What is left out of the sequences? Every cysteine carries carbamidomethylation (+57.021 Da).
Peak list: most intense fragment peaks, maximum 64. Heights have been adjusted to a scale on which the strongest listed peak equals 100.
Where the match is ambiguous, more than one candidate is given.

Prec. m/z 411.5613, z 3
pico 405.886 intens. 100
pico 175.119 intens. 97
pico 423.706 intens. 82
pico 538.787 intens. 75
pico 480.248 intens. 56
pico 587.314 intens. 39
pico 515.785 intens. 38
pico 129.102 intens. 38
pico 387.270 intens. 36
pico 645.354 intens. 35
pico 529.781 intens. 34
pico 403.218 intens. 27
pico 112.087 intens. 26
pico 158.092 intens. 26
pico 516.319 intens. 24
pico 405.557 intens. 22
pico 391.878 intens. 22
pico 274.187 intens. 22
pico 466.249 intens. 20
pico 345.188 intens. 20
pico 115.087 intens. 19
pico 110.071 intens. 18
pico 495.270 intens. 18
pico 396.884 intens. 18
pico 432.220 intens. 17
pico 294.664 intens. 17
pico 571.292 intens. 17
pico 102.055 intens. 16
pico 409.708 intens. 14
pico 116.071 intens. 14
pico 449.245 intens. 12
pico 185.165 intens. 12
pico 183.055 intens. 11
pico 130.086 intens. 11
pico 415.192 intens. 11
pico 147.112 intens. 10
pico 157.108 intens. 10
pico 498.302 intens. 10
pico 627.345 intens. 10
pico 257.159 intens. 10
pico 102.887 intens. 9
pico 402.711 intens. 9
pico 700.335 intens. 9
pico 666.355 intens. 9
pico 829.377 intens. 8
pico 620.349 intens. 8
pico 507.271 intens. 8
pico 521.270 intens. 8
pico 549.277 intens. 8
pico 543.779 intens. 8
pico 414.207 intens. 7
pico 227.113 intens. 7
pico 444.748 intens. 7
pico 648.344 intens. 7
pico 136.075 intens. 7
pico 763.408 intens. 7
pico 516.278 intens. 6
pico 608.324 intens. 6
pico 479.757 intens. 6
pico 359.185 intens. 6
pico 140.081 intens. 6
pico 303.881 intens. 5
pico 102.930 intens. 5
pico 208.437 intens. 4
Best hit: RSTSREELVR (prob. 0.99)
Mods: none
Calculated mass: 1231.6633 Da
Precursor error: -1.0 ppm
Cleavages seen: 9 of 9
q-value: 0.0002
Source protein: Striated muscle preferentially expressed protein kinase (SPEG, Q15772)
Protein positions: 503-512
Taxon: Homo sapiens
Observed mass: 1231.662 Da
Peak assignments: Imm-E (102.055); Imm-R-NH3 (112.087); y_1-H2O (157.108); y_1-NH3 (158.092); y_1 (175.119); b_2-NH3 (227.113); y_2-NH3 (257.159); y_2 (274.187); b_5 2+ (294.664); b_3 (345.188); b_6 2+ (359.185); y_3 (387.270); precursor-H2O 3+ (405.557); precursor-NH3 3+ (405.886); b_4-H2O (414.207); b_4-NH3 (415.192); b_7 2+ (423.706); b_4 (432.220); y_7 2+ (444.748); b_8 2+ (480.248); y_8 2+ (495.270); y_4-H2O (498.302); b_9-NH3 2+ (521.270); b_9 2+ (529.781); y_9 2+ (538.787); b_5-NH3 (571.292); y_5-H2O (627.345); y_5 (645.354); b_6-NH3 (700.335); b_7-NH3 (829.377)

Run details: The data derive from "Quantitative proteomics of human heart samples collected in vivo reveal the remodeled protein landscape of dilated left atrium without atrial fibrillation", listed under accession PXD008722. The sample analysed here came from Homo sapiens. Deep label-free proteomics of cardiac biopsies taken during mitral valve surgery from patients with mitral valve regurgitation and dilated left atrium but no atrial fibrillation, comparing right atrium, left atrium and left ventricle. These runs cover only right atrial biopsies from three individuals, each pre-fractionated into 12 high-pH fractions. Recorded for this sample: material: right atrium biopsy; clinical group: mitral valve regurgitation; fraction: 12. The digest was prepared with trypsin. Run on Q Exactive, fragmented with HCD.